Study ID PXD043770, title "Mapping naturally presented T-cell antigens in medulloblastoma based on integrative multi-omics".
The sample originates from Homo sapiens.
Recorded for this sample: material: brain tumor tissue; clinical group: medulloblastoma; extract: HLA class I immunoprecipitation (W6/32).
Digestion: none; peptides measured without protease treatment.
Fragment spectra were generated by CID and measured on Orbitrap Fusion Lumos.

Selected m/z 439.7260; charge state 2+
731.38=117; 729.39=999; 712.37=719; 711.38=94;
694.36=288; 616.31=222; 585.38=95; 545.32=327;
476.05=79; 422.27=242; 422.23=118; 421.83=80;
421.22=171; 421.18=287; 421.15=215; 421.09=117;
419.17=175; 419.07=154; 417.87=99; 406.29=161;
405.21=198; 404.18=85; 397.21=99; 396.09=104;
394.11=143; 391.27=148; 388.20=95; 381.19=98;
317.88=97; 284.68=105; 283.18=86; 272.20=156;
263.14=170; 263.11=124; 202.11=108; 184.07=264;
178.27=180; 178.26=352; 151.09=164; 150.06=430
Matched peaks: 150.06 is y1+, 263.14 is y2+, 616.31 is b6+, 711.38 is b7-H2O+, 712.37 is b7-NH3+, 729.39 is b7+
ID: VTNGPFIM [0.55]